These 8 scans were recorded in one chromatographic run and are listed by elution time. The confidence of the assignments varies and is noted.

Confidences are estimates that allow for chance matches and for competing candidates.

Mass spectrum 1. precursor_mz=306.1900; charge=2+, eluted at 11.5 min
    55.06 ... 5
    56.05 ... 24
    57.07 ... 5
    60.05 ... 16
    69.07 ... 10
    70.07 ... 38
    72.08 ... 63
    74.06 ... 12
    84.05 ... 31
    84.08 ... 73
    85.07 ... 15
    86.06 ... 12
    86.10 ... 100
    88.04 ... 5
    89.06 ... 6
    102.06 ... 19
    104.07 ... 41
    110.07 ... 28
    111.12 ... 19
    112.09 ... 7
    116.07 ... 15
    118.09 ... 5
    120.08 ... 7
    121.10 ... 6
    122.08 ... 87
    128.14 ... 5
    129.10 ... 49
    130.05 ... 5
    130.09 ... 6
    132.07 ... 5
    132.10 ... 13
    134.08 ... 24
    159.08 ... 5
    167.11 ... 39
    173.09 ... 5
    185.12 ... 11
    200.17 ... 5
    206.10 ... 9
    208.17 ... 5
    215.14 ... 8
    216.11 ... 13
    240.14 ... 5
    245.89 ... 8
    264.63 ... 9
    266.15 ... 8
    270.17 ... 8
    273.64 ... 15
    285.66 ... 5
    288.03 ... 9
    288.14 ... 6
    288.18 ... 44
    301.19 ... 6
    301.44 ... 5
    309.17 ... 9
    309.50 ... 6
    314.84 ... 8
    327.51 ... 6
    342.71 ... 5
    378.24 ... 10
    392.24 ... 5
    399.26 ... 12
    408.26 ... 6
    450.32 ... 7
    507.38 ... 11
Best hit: no peptide assigned

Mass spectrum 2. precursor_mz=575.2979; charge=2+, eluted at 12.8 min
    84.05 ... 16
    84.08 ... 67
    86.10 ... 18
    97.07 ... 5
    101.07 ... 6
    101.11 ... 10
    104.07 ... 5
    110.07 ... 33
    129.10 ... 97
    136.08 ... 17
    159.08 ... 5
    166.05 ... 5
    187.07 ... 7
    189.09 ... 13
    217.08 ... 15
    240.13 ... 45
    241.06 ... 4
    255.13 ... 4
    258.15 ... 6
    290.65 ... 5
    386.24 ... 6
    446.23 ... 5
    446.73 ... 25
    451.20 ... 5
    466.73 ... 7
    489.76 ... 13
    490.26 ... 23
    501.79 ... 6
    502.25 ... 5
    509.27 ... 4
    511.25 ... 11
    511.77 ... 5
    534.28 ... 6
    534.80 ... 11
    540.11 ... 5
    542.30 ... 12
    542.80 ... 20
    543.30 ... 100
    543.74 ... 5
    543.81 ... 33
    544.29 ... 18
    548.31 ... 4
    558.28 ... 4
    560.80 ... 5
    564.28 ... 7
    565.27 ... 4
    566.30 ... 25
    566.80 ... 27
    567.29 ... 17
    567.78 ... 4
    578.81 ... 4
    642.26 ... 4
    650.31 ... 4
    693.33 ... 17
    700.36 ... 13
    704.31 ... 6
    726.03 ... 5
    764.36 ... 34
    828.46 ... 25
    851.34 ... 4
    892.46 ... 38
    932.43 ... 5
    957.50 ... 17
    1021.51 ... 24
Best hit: KEKAEIERM[+15.9949]
Match probability: 0.90
Also possible: none close
Calculated monoisotopic mass: 1148.5860 Da
Explained intensity: 54%
Organism: Homo sapiens
Explained peaks: 166.05 -> y1 | 451.20 -> y3 | 564.28 -> y4 | 693.33 -> y5 | 764.36 -> y6 | 892.46 -> y7 | 446.73 -> y7(2+) | 1021.51 -> y8 | 511.25 -> y8(2+) | 258.15 -> b2 | 386.24 -> b3 | 828.46 -> b7 | 700.36 -> y6-64 | 957.50 -> y8-64 | 502.25 -> y8-18(2+) | 240.13 -> b2-18 | 101.11 -> a1 | 543.30 -> precursor-64(2+) | 566.30 -> precursor-18(2+) | 84.05 -> imm E-18 | 84.08 -> imm K-17 | 86.10 -> imm L/I | 566.80 -> precursor-18(2+) iso1

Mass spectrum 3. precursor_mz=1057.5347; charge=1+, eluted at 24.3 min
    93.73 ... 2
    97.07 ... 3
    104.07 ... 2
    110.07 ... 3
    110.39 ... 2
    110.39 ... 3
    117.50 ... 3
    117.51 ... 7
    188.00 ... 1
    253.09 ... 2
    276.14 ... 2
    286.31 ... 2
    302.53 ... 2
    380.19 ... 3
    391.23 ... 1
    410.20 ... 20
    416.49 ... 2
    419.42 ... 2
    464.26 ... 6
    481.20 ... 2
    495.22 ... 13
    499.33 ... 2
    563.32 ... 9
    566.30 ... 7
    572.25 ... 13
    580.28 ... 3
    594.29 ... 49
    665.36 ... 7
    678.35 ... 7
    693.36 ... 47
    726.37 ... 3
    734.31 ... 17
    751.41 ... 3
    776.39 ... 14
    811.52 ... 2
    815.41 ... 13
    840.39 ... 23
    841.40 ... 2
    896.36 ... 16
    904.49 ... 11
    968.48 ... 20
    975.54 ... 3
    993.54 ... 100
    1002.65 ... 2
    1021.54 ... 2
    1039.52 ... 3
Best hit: IEHDVVM[+15.9949]KA
Match probability: 0.99
Also possible: none close
Calculated monoisotopic mass: 1056.5274 Da
Explained intensity: 75%
Organism: Homo sapiens
Explained peaks: 464.26 -> y4 | 563.32 -> y5 | 678.35 -> y6 | 815.41 -> y7 | 380.19 -> b3 | 495.22 -> b4 | 594.29 -> b5 | 693.36 -> b6 | 840.39 -> b7 | 968.48 -> b8 | 499.33 -> y5-64 | 751.41 -> y7-64 | 776.39 -> b7-64 | 904.49 -> b8-64 | 566.30 -> a5 | 665.36 -> a6 | 993.54 -> precursor-64 | 1039.52 -> precursor-18 | 253.09 -> int. HD | 481.20 -> int. EHDV | 110.07 -> imm H

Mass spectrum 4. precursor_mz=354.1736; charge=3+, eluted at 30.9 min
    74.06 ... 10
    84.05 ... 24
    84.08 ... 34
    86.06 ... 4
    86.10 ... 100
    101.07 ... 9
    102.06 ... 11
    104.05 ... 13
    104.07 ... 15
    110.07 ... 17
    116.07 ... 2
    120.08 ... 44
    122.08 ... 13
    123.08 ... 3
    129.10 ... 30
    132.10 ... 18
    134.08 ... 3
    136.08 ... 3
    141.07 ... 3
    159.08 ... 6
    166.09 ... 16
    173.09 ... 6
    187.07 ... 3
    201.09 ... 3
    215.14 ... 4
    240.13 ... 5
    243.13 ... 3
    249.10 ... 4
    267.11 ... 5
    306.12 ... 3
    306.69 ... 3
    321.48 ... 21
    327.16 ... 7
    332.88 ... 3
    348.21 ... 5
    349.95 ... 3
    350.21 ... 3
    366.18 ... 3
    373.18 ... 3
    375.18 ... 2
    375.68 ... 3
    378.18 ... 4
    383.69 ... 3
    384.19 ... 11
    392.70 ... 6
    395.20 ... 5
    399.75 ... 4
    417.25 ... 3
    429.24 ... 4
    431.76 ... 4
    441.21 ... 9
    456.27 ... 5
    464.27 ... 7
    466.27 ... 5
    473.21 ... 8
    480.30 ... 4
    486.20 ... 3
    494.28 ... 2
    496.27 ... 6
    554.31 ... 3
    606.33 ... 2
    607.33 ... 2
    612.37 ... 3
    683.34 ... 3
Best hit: KEHVGTDQF
Match probability: 0.98
Also possible: none close
Calculated monoisotopic mass: 1059.4985 Da
Explained intensity: 35%
Organism: Homo sapiens
Explained peaks: 166.09 -> y1 | 395.20 -> b3 | 494.28 -> b4 | 384.19 -> b7(2+) | 240.13 -> b2-18 | 378.18 -> b3-17 | 375.18 -> b7-18(2+) | 375.68 -> b7-17(2+) | 74.06 -> imm T | 84.05 -> imm E-18 | 84.08 -> imm K-17 | 101.07 -> imm Q | 102.06 -> imm E | 110.07 -> imm H | 120.08 -> imm F

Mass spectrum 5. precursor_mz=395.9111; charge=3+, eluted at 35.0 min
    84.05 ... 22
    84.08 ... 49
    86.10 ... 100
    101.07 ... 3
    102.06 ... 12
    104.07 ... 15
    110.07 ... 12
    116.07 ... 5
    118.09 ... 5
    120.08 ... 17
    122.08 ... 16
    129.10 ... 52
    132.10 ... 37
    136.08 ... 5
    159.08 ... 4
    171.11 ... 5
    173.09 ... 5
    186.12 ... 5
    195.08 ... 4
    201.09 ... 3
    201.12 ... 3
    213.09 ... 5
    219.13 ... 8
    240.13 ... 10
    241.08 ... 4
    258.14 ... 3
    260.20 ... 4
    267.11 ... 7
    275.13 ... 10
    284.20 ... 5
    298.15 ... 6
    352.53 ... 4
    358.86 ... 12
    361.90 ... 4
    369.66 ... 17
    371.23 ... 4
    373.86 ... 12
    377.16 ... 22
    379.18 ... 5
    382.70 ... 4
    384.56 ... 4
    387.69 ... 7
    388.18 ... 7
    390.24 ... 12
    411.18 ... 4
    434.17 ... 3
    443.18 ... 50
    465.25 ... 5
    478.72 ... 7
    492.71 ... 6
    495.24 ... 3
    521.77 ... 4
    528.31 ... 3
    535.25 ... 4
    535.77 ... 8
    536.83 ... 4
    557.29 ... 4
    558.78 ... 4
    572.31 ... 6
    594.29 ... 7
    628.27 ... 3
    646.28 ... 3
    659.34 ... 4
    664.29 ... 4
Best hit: no confident match

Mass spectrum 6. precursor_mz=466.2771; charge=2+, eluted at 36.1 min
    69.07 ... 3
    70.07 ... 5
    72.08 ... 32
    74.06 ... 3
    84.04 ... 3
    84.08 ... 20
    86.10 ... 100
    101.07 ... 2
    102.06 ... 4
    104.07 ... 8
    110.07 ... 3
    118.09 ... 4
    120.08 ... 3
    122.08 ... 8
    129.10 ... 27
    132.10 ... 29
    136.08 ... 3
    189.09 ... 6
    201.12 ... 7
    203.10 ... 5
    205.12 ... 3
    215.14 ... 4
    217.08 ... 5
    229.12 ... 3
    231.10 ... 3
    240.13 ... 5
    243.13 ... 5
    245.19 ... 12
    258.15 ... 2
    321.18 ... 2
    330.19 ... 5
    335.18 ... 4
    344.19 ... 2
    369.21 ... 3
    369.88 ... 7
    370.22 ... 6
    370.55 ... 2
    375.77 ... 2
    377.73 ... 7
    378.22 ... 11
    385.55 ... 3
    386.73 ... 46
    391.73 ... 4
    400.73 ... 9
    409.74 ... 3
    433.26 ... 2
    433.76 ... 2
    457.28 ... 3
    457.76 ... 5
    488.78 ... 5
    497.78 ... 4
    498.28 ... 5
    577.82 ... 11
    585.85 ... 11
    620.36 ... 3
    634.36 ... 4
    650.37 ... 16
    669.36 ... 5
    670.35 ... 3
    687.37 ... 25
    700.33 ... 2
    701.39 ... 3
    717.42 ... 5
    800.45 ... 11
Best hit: KEKDSVIL
Match probability: 0.90
Also possible: none close
Calculated monoisotopic mass: 930.5386 Da
Explained intensity: 51%
Organism: Homo sapiens
Explained peaks: 132.10 -> y1 | 245.19 -> y2 | 258.15 -> b2 | 687.37 -> b6 | 344.19 -> b6(2+) | 800.45 -> b7 | 400.73 -> b7(2+) | 240.13 -> b2-18 | 369.21 -> b3-17 | 669.36 -> b6-18 | 670.35 -> b6-17 | 335.18 -> b6-18(2+) | 391.73 -> b7-18(2+) | 457.28 -> precursor-18(2+) | 457.76 -> precursor-17(2+) | 72.08 -> imm V | 84.04 -> imm E-18 | 84.08 -> imm K-17 | 86.10 -> imm L/I | 102.06 -> imm E

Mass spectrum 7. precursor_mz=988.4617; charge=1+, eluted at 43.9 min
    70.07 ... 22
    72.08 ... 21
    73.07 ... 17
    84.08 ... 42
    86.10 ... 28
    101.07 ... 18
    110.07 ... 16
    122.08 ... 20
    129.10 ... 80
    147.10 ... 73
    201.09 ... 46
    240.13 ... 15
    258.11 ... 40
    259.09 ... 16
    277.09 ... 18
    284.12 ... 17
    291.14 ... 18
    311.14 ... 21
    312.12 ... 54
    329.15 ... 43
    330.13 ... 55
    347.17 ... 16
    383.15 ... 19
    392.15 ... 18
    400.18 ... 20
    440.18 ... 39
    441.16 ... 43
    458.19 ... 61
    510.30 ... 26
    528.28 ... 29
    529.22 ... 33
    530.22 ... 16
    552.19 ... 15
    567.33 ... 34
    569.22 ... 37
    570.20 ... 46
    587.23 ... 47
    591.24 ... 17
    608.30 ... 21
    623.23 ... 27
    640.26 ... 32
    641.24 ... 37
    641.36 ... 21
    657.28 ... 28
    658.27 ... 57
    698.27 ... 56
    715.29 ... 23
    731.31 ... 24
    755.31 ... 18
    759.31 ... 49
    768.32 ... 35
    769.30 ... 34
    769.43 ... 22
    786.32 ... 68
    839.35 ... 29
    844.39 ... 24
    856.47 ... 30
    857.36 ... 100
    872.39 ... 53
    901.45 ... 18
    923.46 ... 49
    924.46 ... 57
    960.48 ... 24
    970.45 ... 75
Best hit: QEAEEAGAAL
Match probability: 0.99
Also possible: none close
Calculated monoisotopic mass: 987.4509 Da
Explained intensity: 44%
Organism: Homo sapiens
Explained peaks: 258.11 -> b2 | 329.15 -> b3 | 458.19 -> b4 | 587.23 -> b5 | 658.27 -> b6 | 715.29 -> b7 | 786.32 -> b8 | 857.36 -> b9 | 569.22 -> b5-18 | 570.20 -> b5-17 | 640.26 -> b6-18 | 641.24 -> b6-17 | 698.27 -> b7-17 | 768.32 -> b8-18 | 769.30 -> b8-17 | 839.35 -> b9-18 | 101.07 -> a1 | 970.45 -> precursor-18 | 312.12 -> int. EAE-18 | 330.13 -> int. EAE | 86.10 -> imm L/I

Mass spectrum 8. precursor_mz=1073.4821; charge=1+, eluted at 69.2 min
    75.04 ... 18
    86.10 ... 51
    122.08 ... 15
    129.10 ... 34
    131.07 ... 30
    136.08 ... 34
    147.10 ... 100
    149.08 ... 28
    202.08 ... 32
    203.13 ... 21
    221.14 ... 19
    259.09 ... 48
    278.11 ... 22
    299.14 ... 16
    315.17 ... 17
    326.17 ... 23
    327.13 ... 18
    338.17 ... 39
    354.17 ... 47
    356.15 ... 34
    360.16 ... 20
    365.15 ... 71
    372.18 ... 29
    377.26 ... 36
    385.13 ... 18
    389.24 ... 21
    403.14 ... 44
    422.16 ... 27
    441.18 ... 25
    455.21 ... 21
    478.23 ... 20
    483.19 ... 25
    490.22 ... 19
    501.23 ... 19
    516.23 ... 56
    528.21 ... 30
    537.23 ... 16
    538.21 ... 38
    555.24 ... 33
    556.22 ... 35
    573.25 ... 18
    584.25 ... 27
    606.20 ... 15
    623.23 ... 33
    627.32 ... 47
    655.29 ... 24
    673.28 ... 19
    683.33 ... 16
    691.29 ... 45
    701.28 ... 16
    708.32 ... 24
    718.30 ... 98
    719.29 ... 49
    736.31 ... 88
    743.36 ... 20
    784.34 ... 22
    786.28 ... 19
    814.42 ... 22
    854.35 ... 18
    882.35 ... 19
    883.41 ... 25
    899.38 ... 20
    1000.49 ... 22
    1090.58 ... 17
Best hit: EEISNYYGV
Match probability: 0.99
Also possible: none close
Calculated monoisotopic mass: 1072.4713 Da
Explained intensity: 38%
Organism: Homo sapiens
Explained peaks: 338.17 -> y3 | 501.23 -> y4 | 259.09 -> b2 | 372.18 -> b3 | 573.25 -> b5 | 736.31 -> b6 | 899.38 -> b7 | 555.24 -> b5-18 | 556.22 -> b5-17 | 718.30 -> b6-18 | 719.29 -> b6-17 | 882.35 -> b7-17 | 708.32 -> a6 | 315.17 -> int. ISN | 365.15 -> int. SNY | 478.23 -> int. ISNY | 528.21 -> int. SNYY | 86.10 -> imm L/I | 136.08 -> imm Y

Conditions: The sample comes from Homo sapiens. These are peptides measured without any protease digest. Instrument used: Q Exactive. Fragmentation used: HCD.